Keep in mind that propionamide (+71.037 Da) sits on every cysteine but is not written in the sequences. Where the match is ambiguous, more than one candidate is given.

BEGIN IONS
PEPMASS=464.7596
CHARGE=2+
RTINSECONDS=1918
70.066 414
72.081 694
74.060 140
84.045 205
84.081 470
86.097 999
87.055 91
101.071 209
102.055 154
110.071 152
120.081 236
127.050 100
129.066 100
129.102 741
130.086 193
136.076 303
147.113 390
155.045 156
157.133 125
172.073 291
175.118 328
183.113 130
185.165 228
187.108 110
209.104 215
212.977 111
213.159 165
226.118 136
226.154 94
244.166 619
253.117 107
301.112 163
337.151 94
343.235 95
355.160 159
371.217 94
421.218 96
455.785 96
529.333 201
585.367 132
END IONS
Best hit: GNEVSVVPK (99%)
Modifications: none
Calculated mass: 927.5025 Da
Mass error: +2.3 ppm
Explained intensity: 52%
Bond coverage: 6 of 8
Precursor neutral mass: 927.505 Da
Fragment ions:
129.10,y1-H2O
72.08,immonium V
244.17,y2
84.08,immonium K-NH3
70.07,immonium P
147.11,y1
172.07,b2
84.05,immonium E-H2O
529.33,y5
130.09,y1-NH3
301.11,b3
155.05,b2-NH3
102.06,immonium E
343.24,y3
226.15,y2-H2O
87.06,immonium N

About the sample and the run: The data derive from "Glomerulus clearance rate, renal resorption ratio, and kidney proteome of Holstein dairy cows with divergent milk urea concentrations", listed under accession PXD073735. Origin (species): Bos taurus. Sample details: strain: German Holstein; material: kidney cortex and medulla; medium: total mixed ration, 15% crude protein. Proteins were digested with trypsin. The mass spectrometer used for acquisition was Q Exactive HF.